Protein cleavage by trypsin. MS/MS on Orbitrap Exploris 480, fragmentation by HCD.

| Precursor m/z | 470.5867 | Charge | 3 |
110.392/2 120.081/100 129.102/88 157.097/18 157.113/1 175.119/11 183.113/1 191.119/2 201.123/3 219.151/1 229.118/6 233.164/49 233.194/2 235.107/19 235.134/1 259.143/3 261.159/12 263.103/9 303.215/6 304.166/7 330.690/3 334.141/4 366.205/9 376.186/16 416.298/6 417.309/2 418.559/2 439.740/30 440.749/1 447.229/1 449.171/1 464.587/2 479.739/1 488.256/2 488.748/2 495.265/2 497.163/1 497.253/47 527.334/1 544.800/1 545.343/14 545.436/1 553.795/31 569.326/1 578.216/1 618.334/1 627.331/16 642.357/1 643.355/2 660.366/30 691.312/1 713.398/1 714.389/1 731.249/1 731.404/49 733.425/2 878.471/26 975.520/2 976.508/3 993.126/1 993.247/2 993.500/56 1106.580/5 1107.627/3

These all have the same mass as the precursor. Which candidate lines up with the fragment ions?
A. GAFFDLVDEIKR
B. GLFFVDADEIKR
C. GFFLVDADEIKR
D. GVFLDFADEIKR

D, peptide GVFLDFADEIKR. Matched b and y fragment ions: 6 for A, 8 for B, 8 for C and 17 for D.

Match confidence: 99%
Fragment matches: imm(F) 120.081; a(2) 129.102; b(2) 157.097; y(1) 175.119; LD-CO internal 201.123; LD internal 229.118; FL-CO internal 233.164; DF-CO internal 235.107; FL internal 261.159; DF internal 263.103; y(2) 303.215; b(3) 304.166; y(5) 2+ 330.690; DFA internal 334.141; y(6) 2+ 366.205; FLD internal 376.186; y(3) 416.298; y(7) 2+ 439.740; y(8) 2+ 497.253; y(4)-H2O 527.334; y(4) 545.343; y(9) 2+ 553.795; y(10) 2+ 627.331; y(5)-H2O 642.357; y(5) 660.366; y(6)-H2O 713.398; y(6) 731.404; y(7) 878.471; y(8) 993.500; y(9) 1106.580